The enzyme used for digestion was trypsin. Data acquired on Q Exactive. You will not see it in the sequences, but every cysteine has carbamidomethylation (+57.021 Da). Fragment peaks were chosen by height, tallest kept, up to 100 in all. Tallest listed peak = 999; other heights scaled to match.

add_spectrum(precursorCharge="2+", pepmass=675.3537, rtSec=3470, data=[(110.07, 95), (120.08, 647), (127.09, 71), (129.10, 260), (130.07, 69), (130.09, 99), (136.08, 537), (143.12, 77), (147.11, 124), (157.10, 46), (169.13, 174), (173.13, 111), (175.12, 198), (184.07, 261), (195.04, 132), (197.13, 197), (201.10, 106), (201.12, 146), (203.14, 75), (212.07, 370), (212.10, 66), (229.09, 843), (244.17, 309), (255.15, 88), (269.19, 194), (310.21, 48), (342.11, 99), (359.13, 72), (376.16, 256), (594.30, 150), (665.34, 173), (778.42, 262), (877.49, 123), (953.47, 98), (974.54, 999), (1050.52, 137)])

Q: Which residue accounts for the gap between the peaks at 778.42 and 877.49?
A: The gap is 99.07, which matches valine (V), residue mass 99.07.

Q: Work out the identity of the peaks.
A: 175.12 is y1 +R; 594.30 is y5; 665.34 is y6 +A; 778.42 is y7 +L; 877.49 is y8 +V; 974.54 is y9 +P; 229.09 is b2 +NN; 376.16 is b3 +F; 212.07 is b2-NH3; 359.13 is b3-NH3; 201.10 is a2; 169.13 is int PV-CO; 197.13 is int PV; 310.21 is int PVL; 120.08 is immonium F

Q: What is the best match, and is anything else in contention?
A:
#1 NNFPVLAANSFR: almost certain

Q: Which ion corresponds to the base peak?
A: m/z 974.54 = y9; the last 9 residues (PVLAANSFR), charge 1+.

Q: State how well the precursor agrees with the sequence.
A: The theoretical m/z is 675.3517, which gives an error of +3.0 ppm.

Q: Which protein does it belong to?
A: Chondroadherin (CHAD, A0A9L0TS53), residues 61 to 72.

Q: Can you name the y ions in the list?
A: y1, y5, y6, y7, y8 and y9.